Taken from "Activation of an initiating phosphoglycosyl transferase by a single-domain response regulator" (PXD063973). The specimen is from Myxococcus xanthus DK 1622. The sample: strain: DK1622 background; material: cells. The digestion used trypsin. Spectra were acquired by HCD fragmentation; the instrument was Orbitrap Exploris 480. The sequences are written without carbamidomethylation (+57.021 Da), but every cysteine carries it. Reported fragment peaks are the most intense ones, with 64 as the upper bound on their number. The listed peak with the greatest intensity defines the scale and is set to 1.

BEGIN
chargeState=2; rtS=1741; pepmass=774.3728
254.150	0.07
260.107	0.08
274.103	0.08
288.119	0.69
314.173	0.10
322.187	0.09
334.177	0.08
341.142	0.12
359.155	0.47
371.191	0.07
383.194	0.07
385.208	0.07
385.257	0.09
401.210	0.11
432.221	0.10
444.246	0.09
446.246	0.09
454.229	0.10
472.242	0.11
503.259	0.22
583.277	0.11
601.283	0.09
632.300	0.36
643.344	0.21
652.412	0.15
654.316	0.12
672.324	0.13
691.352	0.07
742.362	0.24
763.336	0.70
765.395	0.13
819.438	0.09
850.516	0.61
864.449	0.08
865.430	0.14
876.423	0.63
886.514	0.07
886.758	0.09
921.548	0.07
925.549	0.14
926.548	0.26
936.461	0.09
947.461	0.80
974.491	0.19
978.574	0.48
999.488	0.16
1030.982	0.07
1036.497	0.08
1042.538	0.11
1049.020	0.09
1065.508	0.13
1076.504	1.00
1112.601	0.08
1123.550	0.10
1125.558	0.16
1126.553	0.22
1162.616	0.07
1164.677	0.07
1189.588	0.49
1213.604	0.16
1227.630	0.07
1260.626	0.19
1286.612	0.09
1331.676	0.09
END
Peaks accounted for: 432.22 (y3), 503.26 (y4), 632.30 (y5), 763.34 (y6), 876.42 (y7), 947.46 (y8), 1076.50 (y9), 1189.59 (y10), 1260.63 (y11), 1331.68 (y12), 288.12 (b3), 359.16 (b4), 472.24 (b5), 601.28 (b6), 672.32 (b7), 341.14 (b4-H2O), 454.23 (b5-H2O), 583.28 (b6-H2O), 654.32 (b7-H2O), 444.25 (a5), 314.17 (internal ALE), 385.21 (internal EAAL)
Proposed peptide: SEAALEALMEAQER (99%)
Modified residues: none; Theoretical neutral mass: 1546.7297 Da; Mass error: +0.9 ppm; Explained intensity: 55%; Bonds covered: 10 of 13; Source protein: Polyketide synthase (MXAN_4297, Q1D4F1); Location: 479-492; Order taken from the database: S1-E2, Q12-R14